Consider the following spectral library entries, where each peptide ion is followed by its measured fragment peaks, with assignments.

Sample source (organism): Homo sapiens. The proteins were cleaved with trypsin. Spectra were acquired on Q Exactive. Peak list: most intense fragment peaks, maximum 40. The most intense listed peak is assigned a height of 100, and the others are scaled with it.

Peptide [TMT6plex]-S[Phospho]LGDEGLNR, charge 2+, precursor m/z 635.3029
110.071[31]
112.087[13] [imm R-NH3]
158.092[14] [y1-NH3]
175.119[52] [y1]
175.156[21]
176.159[32]
188.159[22]
199.071[10]
230.170[100] [whole tag]
248.180[18]
272.135[16] [y2-NH3]
299.191[19]
329.238[14]
348.205[14]
362.202[16]
376.275[43]
443.188[16]
447.312[38]
457.296[17]
459.266[33] [y4]
484.237[12]
547.258[11]
555.305[20]
558.344[18]
570.300[12] [y5-H2O]
584.323[19] [b4-H3PO4]
586.344[35]
588.309[48] [y5]
595.321[43]
602.333[27]
604.772[14]
653.335[14]
674.318[10]
723.397[18]
760.355[11] [y7]
770.389[15] [b6-H3PO4]
788.397[16]
996.472[24]
1014.494[12]
1032.507[17]
Match probability: 99%